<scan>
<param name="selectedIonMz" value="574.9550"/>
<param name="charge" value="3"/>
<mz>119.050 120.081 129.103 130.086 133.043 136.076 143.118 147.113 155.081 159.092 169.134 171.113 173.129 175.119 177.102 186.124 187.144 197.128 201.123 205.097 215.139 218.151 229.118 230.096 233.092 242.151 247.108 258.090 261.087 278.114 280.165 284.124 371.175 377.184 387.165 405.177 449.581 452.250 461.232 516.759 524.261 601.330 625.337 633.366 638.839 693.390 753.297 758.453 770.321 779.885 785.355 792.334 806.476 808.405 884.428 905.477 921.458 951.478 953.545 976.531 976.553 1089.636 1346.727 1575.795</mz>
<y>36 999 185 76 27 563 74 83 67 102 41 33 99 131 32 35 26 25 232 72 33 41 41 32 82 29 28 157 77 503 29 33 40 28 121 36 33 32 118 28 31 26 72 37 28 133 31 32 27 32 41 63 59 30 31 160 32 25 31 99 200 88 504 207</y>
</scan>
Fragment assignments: 147.113 y1; 218.151 y2; 452.250 y4; 693.390 y7; 806.476 y8; 953.545 y9; 638.839 y12^2+; 1575.795 y15; 205.097 b2; 770.321 b7; 129.103 y1-H2O; 130.086 y1-NH3; 201.123 y2-NH3; 753.297 b7-NH3; 177.102 a2; 242.151 internal-LGA; 120.081 imm F
Proposed peptide: FGNQADHFLGALSFAK - 90%
Mods: none | Molecular formula: C80H115N21O22 | Theoretical neutral mass: 1721.8526 Da | Explained intensity: 35% | Protein match: GDP-fucose protein O-fucosyltransferase 1 (NEMVEDRAFT_v1g187029, A7S8P6) | Protein's organism: Nematostella vectensis

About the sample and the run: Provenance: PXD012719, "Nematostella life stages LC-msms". The sample is from Nematostella vectensis. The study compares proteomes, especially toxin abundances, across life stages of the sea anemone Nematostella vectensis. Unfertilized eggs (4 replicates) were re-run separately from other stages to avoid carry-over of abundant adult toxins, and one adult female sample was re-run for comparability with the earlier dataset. The digestion used trypsin. The mass spectrometer used for acquisition was Q Exactive. Multiply charged fragments may be listed at their singly charged m/z, since the data were charge-deconvoluted.